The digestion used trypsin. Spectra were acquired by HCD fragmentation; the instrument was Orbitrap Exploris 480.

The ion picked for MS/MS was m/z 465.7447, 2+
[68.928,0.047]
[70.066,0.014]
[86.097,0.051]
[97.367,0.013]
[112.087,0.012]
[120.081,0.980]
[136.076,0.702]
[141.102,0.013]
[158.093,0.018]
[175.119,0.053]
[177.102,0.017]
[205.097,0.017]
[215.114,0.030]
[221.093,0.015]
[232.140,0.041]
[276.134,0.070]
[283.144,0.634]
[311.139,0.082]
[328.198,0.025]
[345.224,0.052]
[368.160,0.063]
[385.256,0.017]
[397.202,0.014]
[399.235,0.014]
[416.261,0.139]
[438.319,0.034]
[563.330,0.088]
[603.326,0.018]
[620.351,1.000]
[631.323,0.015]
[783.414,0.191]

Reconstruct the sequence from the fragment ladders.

The neutral mass calculated from the precursor m/z 465.7447 and charge 2+ is 929.475 Da.

y ions: C-terminus first, starting mass water plus a proton (19.018):
y1 175.119: +156.101 = R
y2 232.140: +57.021 = G
y3 345.224: +113.084 = L/I
y4 416.261: +71.037 = A
y5 563.330: +147.069 = F
y6 620.351: +57.021 = G
y7 783.414: +163.063 = Y
From the final y ion to the whole peptide (MH+): 147.07 = F

b series, N-terminal end first, starting from the mass of a proton (1.007):
b2 311.139: +310.132 = maybe F + Y; order not shown
b3 368.160: +57.021 = G

The matched peptide reads FYGFALGR and has a calculated mass of 929.476 Da. The steps do not tell L from I, so the letters chosen there are not shown by the ladders.

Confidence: 99%
Annotation:
175.119  y1+
232.140  y2+
345.224  y3+
416.261  y4+
563.330  y5+
620.351  y6+
783.414  y7+
311.139  b2+
368.160  b3+
158.093  y1-NH3+
215.114  y2-NH3+
328.198  y3-NH3+
399.235  y4-NH3+
603.326  y6-NH3+
283.144  a2+
177.102  int GF-CO
205.097  int GF
221.093  int YG
276.134  int GFA
86.097  immonium L/I
112.087  immonium R-NH3
120.081  immonium F
136.076  immonium Y